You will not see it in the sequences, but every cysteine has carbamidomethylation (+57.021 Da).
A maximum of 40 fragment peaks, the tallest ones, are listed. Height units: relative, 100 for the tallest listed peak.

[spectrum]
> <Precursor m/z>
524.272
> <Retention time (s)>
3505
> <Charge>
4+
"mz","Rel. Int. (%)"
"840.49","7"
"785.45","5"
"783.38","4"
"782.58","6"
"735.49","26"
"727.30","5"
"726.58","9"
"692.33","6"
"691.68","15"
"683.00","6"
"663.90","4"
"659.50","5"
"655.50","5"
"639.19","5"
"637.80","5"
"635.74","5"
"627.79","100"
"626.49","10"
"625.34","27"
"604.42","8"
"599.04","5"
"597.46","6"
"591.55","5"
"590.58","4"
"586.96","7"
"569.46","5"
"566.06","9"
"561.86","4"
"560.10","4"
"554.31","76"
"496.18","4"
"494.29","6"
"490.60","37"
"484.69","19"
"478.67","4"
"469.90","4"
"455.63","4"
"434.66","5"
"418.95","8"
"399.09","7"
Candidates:
#1 LGDLLISQFSGSNAEQMRK (confidence 0.90)
PTMs: none
Elemental formula: C89H148N26O30S
Calculated monoisotopic mass: 2093.0575 Da
Matched intensity: 66%
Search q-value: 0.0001
Precursor neutral mass: 2093.059 Da
Order not shown by the fragments: L1-L4, S10-K19
Ions assigned: 627.79 y11^2, 554.31 y10^2, 490.60 y13^3, 625.34 b6, 735.49 y13^2, 691.68 y12^2, 626.49 b6+i, 566.06 y15^3 or b11^2, 726.58 y13-H2O^2, 399.09 b4, 840.49 b8

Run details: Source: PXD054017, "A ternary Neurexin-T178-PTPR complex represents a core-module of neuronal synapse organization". Species listed for the study: Mus musculus and Rattus norvegicus. The proteins were cleaved with trypsin. Fragmentation by CID. Fragment masses are of low resolution, good to about 0.5 m/z.